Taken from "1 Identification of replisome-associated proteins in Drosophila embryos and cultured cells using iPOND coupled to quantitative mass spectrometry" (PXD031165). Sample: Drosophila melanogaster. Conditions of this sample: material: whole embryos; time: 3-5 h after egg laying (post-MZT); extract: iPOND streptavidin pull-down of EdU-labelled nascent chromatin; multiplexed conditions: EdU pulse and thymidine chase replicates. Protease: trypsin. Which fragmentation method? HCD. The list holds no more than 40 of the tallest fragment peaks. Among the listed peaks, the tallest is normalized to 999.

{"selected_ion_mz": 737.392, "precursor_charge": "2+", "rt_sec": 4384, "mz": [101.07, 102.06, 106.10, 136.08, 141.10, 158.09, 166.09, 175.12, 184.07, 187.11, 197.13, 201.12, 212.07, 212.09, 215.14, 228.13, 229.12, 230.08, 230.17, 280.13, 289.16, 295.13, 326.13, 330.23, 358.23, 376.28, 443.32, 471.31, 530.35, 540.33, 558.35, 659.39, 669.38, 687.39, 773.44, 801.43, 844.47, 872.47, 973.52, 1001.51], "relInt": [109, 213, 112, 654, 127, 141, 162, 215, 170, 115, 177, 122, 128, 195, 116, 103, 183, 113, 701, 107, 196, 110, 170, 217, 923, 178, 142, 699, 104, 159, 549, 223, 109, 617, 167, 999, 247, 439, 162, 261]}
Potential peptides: {"[+229.1629]-QLSENAEINNL": "99%"}
Modifications: a TMT 6/10/11-plex tag on the N-terminus
Formula: C59[13C]4H105N16[15N]O23
Calculated mass: 1472.7674 Da
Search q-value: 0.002
Protein's organism: Drosophila melanogaster
Precursor neutral mass: 1472.769 Da
Peptide ends: one end was not made by the enzyme
Residues the ladder does not order: I8-L11
Assignments: b1 (358.23) | b2 (471.31) | b3 (558.35) | b4 (687.39) | b5 (801.43) | b6 (872.47) | b7 (1001.51) | y2-H2O (228.13) | y2-NH3 (229.12) | b3-H2O (540.33) | b4-H2O (669.38) | a1 (330.23) | a2 (443.32) | a3 (530.35) | a4 (659.39) | a5 (773.44) | a6 (844.47) | a7 (973.52) | int(LS) (201.12) | Imm-Q (101.07) | Imm-E (102.06) | tag ion (230.17)